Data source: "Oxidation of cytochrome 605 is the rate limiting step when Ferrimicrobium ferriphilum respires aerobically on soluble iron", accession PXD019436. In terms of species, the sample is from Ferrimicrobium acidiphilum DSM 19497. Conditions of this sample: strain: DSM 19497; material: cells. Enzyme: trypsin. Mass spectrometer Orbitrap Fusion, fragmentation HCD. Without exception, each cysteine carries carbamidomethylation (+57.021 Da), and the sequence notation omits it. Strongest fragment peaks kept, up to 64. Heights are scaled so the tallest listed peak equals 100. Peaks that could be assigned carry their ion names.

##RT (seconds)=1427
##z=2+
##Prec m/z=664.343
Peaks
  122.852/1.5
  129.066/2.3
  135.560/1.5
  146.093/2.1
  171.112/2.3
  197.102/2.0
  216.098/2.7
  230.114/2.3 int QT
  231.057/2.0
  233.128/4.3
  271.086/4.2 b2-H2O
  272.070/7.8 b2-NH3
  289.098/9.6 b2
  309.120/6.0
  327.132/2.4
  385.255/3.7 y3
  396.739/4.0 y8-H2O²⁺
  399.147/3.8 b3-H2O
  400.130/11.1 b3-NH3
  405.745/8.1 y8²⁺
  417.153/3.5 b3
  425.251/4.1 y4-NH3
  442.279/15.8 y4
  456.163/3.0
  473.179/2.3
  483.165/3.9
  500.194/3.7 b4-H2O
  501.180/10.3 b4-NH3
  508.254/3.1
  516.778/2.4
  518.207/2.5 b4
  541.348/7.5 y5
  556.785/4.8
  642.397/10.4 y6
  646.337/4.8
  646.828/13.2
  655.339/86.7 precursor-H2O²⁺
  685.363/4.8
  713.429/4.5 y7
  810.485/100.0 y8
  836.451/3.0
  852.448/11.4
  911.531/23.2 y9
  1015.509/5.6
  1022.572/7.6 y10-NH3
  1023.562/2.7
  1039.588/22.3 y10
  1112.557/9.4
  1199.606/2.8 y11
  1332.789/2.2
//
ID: QCQTPATVGPIR
ID confidence: secure
Monoisotopic mass: 1326.6714 Da; Explained intensity: 77%; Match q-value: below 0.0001; Protein match: Putative lipoprotein YerB (yerB, A0A0D8FX20); Residues: 135-146; Species: Ferrimicrobium acidiphilum; Observed mass: 1326.671 Da